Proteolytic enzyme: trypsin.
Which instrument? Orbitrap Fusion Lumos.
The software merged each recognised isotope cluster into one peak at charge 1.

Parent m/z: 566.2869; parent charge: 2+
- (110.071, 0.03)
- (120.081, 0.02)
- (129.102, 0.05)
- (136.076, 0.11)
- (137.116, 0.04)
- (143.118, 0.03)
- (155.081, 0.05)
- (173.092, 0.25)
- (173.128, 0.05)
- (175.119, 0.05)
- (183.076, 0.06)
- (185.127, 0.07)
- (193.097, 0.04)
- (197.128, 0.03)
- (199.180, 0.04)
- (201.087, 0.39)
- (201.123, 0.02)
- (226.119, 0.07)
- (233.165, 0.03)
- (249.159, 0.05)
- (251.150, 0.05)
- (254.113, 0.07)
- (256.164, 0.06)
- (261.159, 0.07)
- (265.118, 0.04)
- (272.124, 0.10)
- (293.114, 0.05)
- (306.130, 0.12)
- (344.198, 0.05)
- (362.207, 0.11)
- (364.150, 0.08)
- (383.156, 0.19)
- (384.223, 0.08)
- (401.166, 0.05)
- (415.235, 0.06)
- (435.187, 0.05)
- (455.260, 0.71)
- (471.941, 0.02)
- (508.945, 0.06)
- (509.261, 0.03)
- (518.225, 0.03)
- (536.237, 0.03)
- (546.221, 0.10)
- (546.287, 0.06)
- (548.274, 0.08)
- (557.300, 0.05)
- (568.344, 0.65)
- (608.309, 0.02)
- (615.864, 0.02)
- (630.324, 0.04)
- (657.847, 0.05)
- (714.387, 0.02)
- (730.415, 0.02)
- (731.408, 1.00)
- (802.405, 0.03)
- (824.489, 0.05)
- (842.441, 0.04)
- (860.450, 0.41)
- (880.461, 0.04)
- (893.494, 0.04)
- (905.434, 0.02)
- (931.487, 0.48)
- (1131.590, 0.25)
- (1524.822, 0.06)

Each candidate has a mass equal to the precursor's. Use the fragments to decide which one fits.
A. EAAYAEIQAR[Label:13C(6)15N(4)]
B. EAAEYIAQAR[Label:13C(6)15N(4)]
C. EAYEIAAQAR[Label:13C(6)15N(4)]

Answer: B

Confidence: high, 99%
Ions assigned: 136.08 imm(Y), 173.09 a(2), 183.08 b(2)-H2O, 185.13 y(1), 201.09 b(2), 254.11 b(3)-H2O, 256.16 y(2), 265.12 internal EY-CO, 272.12 b(3), 293.11 internal EY, 364.15 internal AEY, 383.16 b(4)-H2O, 384.22 y(3), 401.17 b(4), 435.19 internal AAEY, 455.26 y(4), 546.22 b(5)-H2O, 568.34 y(5), 714.39 y(6)-NH3, 731.41 y(6), 842.44 y(7)-H2O, 860.45 y(7), 931.49 y(8)